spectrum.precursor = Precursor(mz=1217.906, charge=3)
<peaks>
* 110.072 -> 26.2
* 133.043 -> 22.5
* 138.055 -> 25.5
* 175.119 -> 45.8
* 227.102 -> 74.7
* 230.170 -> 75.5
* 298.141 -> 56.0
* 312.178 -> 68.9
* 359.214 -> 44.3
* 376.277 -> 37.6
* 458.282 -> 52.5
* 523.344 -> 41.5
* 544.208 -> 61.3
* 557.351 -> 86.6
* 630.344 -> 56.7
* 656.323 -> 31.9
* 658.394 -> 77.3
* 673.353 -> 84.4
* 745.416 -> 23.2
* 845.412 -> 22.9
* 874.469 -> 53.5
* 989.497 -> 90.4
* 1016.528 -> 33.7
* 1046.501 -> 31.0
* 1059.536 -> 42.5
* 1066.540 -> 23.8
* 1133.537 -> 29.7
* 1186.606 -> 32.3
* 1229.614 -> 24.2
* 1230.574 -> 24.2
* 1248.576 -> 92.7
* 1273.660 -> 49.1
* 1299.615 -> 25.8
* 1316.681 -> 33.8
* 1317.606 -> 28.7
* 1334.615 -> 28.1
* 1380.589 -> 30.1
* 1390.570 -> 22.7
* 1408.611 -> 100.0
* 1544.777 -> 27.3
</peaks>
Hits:
* (tmt)-EVVTSEDGSDC(cam)PEAMDLGTLSGIGTLDGFR(cit)HR (confidence 90%)
Calculated mass: 3650.7031 Da
Intensity explained: 72%
From protein: Fibrinogen alpha chain (FGA, P02671)
Location: 481-512
Protein's organism: Homo sapiens
Precursor neutral mass: 3650.696 Da
Labelled peaks:
- 110.07: imm H
- 133.04: imm C(cam)
- 175.12: y1
- 227.10: internal PE
- 230.17: tag ion
- 298.14: internal PEA
- 312.18: y2
- 359.21: b1
- 458.28: b2
- 544.21: internal PEAMD
- 557.35: b3
- 656.32: y5-NH3
- 658.39: b4
- 673.35: y5
- 745.42: b5
- 874.47: b6
- 989.50: b7
- 1046.50: b8
- 1059.54: y9
- 1133.54: b9
- 1230.57: b10-H2O
- 1248.58: b10
- 1316.68: y12
- 1408.61: b11

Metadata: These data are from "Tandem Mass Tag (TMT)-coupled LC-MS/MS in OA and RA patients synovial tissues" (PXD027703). Sample: Homo sapiens. Proteins were digested with trypsin. MS2 spectra: HCD, acquired on Q Exactive.